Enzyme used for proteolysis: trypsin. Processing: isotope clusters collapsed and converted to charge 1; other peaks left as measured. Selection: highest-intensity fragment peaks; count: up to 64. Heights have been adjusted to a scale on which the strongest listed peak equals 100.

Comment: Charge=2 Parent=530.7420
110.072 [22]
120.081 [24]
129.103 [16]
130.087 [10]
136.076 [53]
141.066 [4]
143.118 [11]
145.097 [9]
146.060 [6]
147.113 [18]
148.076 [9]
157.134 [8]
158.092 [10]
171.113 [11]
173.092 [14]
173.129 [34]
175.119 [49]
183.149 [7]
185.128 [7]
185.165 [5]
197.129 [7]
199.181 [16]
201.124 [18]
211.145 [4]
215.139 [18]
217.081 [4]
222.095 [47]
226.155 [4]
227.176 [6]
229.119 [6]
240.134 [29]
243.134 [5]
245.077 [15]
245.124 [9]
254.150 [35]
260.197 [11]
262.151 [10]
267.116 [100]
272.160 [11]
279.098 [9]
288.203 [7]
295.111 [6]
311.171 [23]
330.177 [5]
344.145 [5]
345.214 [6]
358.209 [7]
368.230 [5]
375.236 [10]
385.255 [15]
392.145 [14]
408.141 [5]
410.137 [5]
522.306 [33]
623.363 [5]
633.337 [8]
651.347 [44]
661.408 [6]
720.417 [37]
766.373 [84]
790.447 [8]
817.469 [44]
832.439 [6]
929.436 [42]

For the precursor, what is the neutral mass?
1059.469 Da = 2 × (m/z − 1.00728).

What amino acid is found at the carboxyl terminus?
R, that is, arginine.

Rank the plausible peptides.
* MYDEFLSR - high

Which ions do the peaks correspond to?
120.08 = F immonium; 136.08 = Y immonium; 158.09 = y1-NH3; 173.13 = LS-CO internal; 175.12 = y1; 201.12 = LS internal; 217.08 = DE-CO internal; 245.08 = DE internal; 245.12 = y2-NH3; 262.15 = y2; 267.12 = a2; 279.10 = YD internal; 295.11 = b2; 358.21 = y3-NH3; 375.24 = y3; 392.15 = DEF internal; 408.14 = YDE internal; 410.14 = b3; 522.31 = y4; 633.34 = y5-H2O; 651.35 = y5; 766.37 = y6; 929.44 = y7